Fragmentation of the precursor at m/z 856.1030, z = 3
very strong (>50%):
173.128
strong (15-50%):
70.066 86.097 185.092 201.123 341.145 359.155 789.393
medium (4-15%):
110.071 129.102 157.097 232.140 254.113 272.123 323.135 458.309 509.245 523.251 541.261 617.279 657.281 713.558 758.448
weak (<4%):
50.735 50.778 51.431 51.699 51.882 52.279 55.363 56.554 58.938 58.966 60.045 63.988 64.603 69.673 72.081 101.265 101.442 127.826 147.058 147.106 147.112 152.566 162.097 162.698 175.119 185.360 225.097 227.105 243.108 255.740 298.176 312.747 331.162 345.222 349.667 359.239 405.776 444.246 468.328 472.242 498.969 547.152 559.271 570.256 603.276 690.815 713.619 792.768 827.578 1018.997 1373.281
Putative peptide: SIPSSSPNSPPSSAHFVESNVLIGR
ID confidence: probable
Alternatives: -
PTMs: none | Elemental formula: C111H176N32O38 | Precursor error: +1.9 ppm | Backbone bonds with an ion: 10 of 24 | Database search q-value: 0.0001 | Protein's organism: Cryptococcus neoformans | Neutral mass: 2565.287 Da | Residues the ladder does not order: S1-I2, P7-V17, S19-V21
Interpreted peaks: 175.119 -> y1, 232.140 -> y2, 345.222 -> y3, 458.309 -> y4, 758.448 -> y7, 444.246 -> y8^2, 789.393 -> y23^3, 201.123 -> b2, 298.176 -> b3, 472.242 -> b5, 559.271 -> b6, 541.261 -> b6-H2O, 60.045 -> a1, 173.128 -> a2, 157.097 -> int. PS-CO, 185.092 -> int. PS, 254.113 -> int. PSS-H2O, 272.123 -> int. PSS, 359.155 -> int. PSSS, 70.066 -> P immonium, 72.081 -> V immonium, 86.097 -> L/I immonium, 110.071 -> H immonium

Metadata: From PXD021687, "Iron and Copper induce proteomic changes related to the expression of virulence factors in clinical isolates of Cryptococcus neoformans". Species of origin: Cryptococcus neoformans VNI. Sample conditions: strain: clinical isolate 2807 (VNI); material: cytoplasmic protein extract of yeast cells; medium: minimal medium. The enzyme used for digestion was trypsin. Note that the instrument was Q Exactive HF.